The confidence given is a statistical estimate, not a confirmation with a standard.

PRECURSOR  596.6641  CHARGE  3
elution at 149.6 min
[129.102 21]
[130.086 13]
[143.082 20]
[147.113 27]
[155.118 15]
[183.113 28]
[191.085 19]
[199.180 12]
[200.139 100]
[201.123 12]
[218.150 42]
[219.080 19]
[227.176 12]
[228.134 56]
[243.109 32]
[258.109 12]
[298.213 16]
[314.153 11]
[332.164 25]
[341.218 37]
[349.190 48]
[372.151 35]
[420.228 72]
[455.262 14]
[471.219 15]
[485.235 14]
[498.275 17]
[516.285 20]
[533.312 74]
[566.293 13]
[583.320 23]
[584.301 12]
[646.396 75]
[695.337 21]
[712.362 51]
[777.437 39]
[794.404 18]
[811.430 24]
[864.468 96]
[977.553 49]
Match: NLINQEVLSMLLAMAK (confidence 99%)
Mods: none
Molecular formula: C78H138N20O23S2
Theoretical neutral mass: 1786.9685 Da
Share of listed intensity explained: 92%
Backbone bonds with an ion: 14 of 15
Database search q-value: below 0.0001
Organism: Dicentrarchus labrax
Stretches of unproven order: N1-L2
Fragment assignments:
[129.102 21] y1-H2O
[130.086 13] y1-NH3
[143.082 20] none
[147.113 27] y1
[155.118 15] none
[183.113 28] none
[191.085 19] internal SM-CO
[199.180 12] internal LI-CO
[200.139 100] a2
[201.123 12] y2-NH3
[218.150 42] y2
[219.080 19] internal SM
[227.176 12] internal LI
[228.134 56] b2
[243.109 32] internal NQ
[258.109 12] internal QE
[298.213 16] internal LLA
[314.153 11] none
[332.164 25] y3-NH3
[341.218 37] b3
[349.190 48] y3
[372.151 35] internal NQE
[420.228 72] y4
[455.262 14] b4
[471.219 15] internal NQEV
[485.235 14] internal INQE
[498.275 17] none
[516.285 20] y5-NH3
[533.312 74] y5
[566.293 13] b5-NH3
[583.320 23] b5
[584.301 12] none
[646.396 75] y6
[695.337 21] b6-NH3
[712.362 51] b6
[777.437 39] y7
[794.404 18] b7-NH3
[811.430 24] b7
[864.468 96] y8
[977.553 49] y9

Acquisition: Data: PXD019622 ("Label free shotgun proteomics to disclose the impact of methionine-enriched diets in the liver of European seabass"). Sampled organism(s): Dicentrarchus labrax. Experimental condition: material: liver; time: 85 days of feeding. Enzyme: trypsin. The instrument used was Q Exactive.